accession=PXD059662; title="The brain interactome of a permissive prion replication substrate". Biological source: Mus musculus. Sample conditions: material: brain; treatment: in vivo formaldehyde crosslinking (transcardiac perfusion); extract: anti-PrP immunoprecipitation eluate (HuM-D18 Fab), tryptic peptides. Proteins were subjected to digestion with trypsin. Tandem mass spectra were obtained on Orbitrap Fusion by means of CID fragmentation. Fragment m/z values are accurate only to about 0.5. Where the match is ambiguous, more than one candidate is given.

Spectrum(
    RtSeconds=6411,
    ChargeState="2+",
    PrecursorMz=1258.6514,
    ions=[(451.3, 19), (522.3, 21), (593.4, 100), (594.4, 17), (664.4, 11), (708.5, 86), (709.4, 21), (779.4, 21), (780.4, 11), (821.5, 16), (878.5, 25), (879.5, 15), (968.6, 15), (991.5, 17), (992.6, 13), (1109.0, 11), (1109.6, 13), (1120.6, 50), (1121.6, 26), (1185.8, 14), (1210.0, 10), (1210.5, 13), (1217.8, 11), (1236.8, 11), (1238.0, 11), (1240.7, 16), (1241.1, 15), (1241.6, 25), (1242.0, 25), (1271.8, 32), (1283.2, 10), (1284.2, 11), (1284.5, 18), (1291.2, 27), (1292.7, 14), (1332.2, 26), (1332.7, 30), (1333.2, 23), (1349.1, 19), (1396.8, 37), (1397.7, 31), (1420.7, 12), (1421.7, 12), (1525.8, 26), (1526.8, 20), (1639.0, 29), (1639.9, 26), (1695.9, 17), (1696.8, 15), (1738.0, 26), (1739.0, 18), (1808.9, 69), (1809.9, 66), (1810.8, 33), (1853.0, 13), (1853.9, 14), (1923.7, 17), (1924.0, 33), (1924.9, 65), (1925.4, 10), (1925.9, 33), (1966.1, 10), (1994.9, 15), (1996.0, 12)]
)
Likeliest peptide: LGEHNINVLEGNEQFVNSAK(itraq8)
Confidence: very likely, 90%
Chemical formula: C102[13C]7H174N31[15N]O36; Calculated mass: 2515.2974 Da; Precursor error: -3.6 ppm; Share of listed intensity explained: 10%; Bonds covered: 5 of 19; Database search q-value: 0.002; Order not shown by the fragments: L1-N5, N7-E10, G11-S18
Peak labels:
  451.3 y1+
  522.3 y2+
  664.4 b6+
  1397.7 y10+
  1853.0 y14+
  1853.9 y14+ isotope
  1966.1 y15+
  1994.9 b18+
  1996.0 b18+ isotope